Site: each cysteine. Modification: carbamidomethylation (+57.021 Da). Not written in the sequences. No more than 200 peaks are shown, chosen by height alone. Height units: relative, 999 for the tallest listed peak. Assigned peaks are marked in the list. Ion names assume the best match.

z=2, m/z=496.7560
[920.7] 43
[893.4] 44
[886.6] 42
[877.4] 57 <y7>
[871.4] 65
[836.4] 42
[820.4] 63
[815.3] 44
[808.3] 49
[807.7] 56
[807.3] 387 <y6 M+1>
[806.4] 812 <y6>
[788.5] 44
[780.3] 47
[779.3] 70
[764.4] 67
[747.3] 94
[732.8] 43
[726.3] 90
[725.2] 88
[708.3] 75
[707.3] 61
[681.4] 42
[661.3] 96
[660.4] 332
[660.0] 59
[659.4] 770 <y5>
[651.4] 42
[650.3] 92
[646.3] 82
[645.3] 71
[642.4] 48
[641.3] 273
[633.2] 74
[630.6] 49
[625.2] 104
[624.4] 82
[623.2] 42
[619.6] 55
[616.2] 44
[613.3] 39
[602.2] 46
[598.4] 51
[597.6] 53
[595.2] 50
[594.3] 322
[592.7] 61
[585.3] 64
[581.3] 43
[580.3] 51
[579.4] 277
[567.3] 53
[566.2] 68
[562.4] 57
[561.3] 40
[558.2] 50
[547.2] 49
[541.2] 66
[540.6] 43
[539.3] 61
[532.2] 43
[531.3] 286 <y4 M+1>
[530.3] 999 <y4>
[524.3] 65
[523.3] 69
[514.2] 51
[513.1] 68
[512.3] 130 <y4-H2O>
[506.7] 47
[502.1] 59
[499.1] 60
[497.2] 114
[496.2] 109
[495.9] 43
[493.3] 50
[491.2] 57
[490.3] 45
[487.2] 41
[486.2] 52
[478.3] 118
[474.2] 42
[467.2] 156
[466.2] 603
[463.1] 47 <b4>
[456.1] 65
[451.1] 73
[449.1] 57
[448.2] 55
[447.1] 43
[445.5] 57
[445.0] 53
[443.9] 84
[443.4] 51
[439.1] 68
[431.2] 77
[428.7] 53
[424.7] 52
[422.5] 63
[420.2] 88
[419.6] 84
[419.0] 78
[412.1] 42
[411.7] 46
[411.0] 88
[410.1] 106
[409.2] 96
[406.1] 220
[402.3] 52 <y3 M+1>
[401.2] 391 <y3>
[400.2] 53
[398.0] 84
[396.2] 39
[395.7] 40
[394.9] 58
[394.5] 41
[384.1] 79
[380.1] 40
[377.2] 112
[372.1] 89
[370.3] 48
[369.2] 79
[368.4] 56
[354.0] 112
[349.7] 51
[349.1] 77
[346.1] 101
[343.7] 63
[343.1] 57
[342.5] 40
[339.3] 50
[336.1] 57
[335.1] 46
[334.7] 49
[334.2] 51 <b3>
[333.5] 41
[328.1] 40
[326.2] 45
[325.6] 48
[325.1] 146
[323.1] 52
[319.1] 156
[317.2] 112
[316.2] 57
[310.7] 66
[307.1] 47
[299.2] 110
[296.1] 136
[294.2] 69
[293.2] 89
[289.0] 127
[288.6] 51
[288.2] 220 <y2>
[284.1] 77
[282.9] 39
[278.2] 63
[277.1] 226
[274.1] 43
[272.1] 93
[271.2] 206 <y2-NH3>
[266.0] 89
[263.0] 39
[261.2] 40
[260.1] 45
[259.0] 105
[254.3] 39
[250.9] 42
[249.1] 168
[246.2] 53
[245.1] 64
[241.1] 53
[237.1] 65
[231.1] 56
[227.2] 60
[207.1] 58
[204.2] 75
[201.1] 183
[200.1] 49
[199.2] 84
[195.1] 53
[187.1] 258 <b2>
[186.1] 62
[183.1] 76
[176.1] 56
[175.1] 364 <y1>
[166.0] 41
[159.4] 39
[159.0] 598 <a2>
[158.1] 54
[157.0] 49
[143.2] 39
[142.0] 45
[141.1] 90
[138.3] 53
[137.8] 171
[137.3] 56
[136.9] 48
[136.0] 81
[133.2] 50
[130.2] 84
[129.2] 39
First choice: DAFEEILR - 0.99
Mass error: -0.0 ppm
Bond coverage: 7 of 7
Protein's organism: Trichodesmium erythraeum
Observed mass: 991.497 Da
Order taken from the database: none

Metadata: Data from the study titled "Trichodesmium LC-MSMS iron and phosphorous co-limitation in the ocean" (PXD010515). Taxonomy: Trichodesmium erythraeum IMS101. Recorded for this sample: strain: IMS101. Digestion: trypsin. The instrument used was Orbitrap Fusion. The fragment scans are low resolution (about ±0.5 m/z).